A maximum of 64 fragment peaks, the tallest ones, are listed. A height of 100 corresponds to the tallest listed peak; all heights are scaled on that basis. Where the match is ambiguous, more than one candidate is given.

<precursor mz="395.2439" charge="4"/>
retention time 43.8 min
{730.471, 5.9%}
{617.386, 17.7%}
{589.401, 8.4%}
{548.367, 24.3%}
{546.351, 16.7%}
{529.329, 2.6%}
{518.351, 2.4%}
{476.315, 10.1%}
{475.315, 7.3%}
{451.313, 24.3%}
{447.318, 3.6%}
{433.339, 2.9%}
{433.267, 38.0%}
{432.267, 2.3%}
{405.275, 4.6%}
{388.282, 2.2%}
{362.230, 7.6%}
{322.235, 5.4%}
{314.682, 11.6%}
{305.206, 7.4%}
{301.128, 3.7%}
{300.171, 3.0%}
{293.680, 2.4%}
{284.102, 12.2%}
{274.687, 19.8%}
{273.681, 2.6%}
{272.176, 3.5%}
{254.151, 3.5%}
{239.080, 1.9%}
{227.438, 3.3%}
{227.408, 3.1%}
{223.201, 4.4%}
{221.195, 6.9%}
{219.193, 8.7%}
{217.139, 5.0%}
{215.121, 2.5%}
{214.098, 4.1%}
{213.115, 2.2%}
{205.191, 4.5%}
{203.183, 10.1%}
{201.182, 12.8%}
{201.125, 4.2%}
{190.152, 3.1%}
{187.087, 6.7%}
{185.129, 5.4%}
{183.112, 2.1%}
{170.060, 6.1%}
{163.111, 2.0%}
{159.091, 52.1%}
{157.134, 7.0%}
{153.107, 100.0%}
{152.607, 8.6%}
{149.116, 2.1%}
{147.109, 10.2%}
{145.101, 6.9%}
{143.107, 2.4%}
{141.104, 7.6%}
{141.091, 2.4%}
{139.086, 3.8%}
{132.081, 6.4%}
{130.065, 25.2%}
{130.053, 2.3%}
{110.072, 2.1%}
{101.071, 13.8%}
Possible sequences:
* (itraq8)-QLALWNPK(itraq8) (0.99)
Mods: an iTRAQ 8-plex tag on the N-terminus and an iTRAQ 8-plex tag on K8
Formula: C60[13C]14H120N18[15N]2O17
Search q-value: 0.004
Precursor neutral mass: 1576.946 Da
Order not shown by the fragments: W5-N6
Ion assignments:
ion	m/z
immonium Q	101.071
immonium W	159.091
y(2)^2	274.687
a(1)	405.275
b(1)	433.267
y(1)	451.313
a(2)	518.351
b(2)-NH3	529.329
b(2)	546.351
y(2)	548.367
b(3)	617.386
b(4)	730.471

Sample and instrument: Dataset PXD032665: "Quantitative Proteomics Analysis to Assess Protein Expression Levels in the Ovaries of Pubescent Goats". Source species: Capra hircus. Sample details: strain: Anhui white goat; material: ovary; itraq mix: prepubertal and pubertal ovaries. The enzyme used for digestion was trypsin. Spectra were acquired on Q Exactive HF.